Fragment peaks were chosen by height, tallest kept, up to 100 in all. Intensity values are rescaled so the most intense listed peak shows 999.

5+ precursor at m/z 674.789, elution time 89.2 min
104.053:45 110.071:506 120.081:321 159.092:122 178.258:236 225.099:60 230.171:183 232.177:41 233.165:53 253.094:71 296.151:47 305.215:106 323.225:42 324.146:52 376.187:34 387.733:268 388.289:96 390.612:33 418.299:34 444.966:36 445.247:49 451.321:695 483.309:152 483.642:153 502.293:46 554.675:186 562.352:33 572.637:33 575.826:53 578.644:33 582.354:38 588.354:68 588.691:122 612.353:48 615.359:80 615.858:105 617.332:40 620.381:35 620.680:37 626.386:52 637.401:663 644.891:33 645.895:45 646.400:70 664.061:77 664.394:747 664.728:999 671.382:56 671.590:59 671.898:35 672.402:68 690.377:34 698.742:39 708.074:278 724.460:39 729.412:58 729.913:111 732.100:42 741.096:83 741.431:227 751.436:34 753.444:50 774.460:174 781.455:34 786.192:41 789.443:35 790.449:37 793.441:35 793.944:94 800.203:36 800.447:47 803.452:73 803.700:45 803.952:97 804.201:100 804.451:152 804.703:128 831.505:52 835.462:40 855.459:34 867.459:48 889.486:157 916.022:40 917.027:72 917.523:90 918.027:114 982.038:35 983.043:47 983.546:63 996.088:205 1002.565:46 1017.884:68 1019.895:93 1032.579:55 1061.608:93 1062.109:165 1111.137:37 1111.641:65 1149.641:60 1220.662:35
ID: [+304.2071]-K[+304.2071]K[+304.2071]YDVDTLDMVFLDHWK[+304.2071]
Match confidence: 99%
Modifications: a TMTpro tag on the N-terminus, a TMTpro tag on K1, a TMTpro tag on K2 and a TMTpro tag on K17; Chemical formula: C132[13C]28H249N27[15N]8O40S; Calculated mass: 3368.8949 Da; Explained intensity: 65%; Bond coverage: 13 of 16; Protein match: Catechol O-methyltransferase (Comt, O88587); Location: 171-187; Observed mass: 3368.909 Da; Order not fixed by the main ion series: K1-K2, V5-D6, L8-D9
Fragment assignments:
104.053: imm M
110.071: imm H
120.081: imm F
159.092: imm W
225.099: internal DH-CO
253.094: internal DH
296.151: internal HW-CO
305.215: intact tag
324.146: internal HW
376.187: internal FLD
387.733: y3 2+
390.612: b2 3+
444.966: b3 3+
445.247: y4 2+
451.321: y1
483.309: b4 3+
483.642: b4 3+ M+1
554.675: b6 3+
588.354: b7 3+
588.691: b7 3+ M+1
615.858: y7-H2O 2+
637.401: y2
664.394: b9 3+
664.728: b9 3+ M+1
671.382: p-NH3 5+
690.377: y8 2+
708.074: b10 3+
724.460: b4 2+
741.096: b11 3+
774.460: y3
831.505: b6 2+
889.486: y4
996.088: b9 2+
1002.565: y5
1061.608: b10 2+
1062.109: b10 2+ M+1
1111.137: b11 2+
1111.641: b11 2+ M+1
1149.641: y6

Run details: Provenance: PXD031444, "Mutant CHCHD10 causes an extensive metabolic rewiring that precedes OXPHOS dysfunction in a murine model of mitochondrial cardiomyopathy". In terms of species, the sample is from Mus musculus. The sample: material: heart. enzyme=trypsin. For these measurements the instrument was Orbitrap Fusion Lumos and fragmentation was done by HCD.